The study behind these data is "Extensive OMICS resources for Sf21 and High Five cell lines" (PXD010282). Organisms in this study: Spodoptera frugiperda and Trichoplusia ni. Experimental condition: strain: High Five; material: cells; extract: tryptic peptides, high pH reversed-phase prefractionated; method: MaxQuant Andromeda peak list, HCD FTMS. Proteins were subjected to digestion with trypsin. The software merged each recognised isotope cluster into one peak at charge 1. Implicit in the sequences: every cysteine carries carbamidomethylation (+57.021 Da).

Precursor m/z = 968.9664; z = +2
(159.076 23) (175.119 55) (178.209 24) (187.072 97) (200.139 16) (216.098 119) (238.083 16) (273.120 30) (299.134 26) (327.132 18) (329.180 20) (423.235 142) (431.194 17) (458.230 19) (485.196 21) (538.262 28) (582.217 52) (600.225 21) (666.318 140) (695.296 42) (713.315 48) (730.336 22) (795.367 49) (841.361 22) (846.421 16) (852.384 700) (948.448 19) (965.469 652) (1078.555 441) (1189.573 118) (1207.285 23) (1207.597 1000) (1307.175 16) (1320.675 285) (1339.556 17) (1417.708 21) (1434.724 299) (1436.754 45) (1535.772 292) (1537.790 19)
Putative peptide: GESQTNIEILGEQDFTR (confidence 99%)
Elemental formula: C81H129N23O32
Monoisotopic mass: 1935.9174 Da
Precursor mass error: +0.4 ppm
Matched intensity: 90%
Bonds covered: 13 of 16
Neutral mass: 1935.918 Da
Assigned peaks: {"159.076": "a2", "175.119": "y1", "187.072": "b2", "216.098": "internal-SQ", "329.180": "internal-TNI", "423.235": "y3", "485.196": "b5-H2O", "538.262": "y4", "600.225": "b6-NH3", "666.318": "y5", "713.315": "b7-NH3", "730.336": "b7", "795.367": "y6", "841.361": "b8-H2O", "852.384": "y7", "948.448": "y8-NH3", "965.469": "y8", "1078.555": "y9", "1207.597": "y10", "1320.675": "y11", "1417.708": "y12-NH3", "1434.724": "y12", "1535.772": "y13"}